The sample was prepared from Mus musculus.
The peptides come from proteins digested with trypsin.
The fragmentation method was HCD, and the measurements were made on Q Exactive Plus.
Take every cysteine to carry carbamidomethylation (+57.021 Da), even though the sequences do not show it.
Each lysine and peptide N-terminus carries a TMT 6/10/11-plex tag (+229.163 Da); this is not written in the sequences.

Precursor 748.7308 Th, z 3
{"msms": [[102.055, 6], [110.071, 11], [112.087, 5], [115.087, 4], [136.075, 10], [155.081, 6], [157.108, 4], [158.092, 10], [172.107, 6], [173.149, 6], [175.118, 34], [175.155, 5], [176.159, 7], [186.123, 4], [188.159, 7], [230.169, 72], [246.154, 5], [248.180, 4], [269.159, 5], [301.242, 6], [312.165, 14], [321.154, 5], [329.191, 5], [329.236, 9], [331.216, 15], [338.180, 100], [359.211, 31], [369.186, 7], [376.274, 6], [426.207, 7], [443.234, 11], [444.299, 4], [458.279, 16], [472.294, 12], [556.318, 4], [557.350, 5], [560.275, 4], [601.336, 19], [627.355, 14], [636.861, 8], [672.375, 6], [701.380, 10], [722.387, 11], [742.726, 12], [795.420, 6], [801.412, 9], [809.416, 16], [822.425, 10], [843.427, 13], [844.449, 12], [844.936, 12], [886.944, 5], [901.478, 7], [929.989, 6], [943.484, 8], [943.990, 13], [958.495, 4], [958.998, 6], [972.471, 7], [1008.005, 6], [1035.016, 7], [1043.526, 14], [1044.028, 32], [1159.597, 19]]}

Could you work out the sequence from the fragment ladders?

At charge 3+, a precursor m/z of 748.7308 gives a neutral mass of 2243.171 Da.

y series read C-terminus first; origin at water plus a proton (19.018):
y1 175.118: +156.100 = R
y3 329.191: +154.073 = possibly G + P
y? 443.234: +114.043 = perhaps N, or G + G
y? 556.318: +113.084 = L/I
y? 627.355: +71.037 = A
y? 843.427: +216.072 = possibly D + T, or E + S
y? 972.471: +129.044 = E
From the last y ion to the whole peptide (MH+): 1271.71 = a gap, left open

b ladder, read from the N-terminal end, beginning with a proton (1.007):
b1 359.211: +358.204 = E with the terminal +229.16
b2 472.294: +113.083 = L/I
b3 601.336: +129.042 = E
b4 672.375: +71.039 = A
b5 801.412: +129.037 = E

From b 801.412, y 972.471 and the neutral mass: 471.30 = possibly K(+229.16) + N

Partial sequence: ELEAE<471.30>E<216.072>AL<114.043><154.073>R. L = Leu or Ile.

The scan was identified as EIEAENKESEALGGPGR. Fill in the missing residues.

471.30: NK(tmt), 471.301 by calculation
216.072: SE, 216.075 by calculation
114.043: GG, 114.043 by calculation
154.073: PG, 154.074 by calculation
The whole peptide comes to 2243.180 Da, against 2243.171 measured.

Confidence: confident
Annotation: tag ion (230.169), y(1)+ (175.118), b(1)+ (359.211), b(3)+ (601.336), b(10)++ (809.416), a(1)+ (331.216), y(3)-NH3+ (312.165), y(7)+ (627.355), y(9)+ (843.427), y(16)++ iso1 (943.990), parent-H2O+++ (742.726), b(11)++ (844.936), b(2)+ (472.294), y(12)++ (722.387), y(5)+ (443.234), b(8)++ (701.380), y(1)-NH3+ (158.092), y(14)++ (822.425), b(5)+ (801.412), y(16)++ (943.484), b(7)++ (636.861), y(4)-NH3+ (369.186), b(12)++ (901.478), y(5)-NH3+ (426.207), y(10)+ (972.471), b(14)++ iso1 (958.998), b(4)+ (672.375), imm E (102.055), internal-GP (155.081), b(13)++ (929.989), imm R-NH3 (112.087), y(3)+ (329.191), y(15)++ (886.944), a(2)+ (444.299), y(1)-H2O+ (157.108), b(14)++ (958.495), y(6)+ (556.318)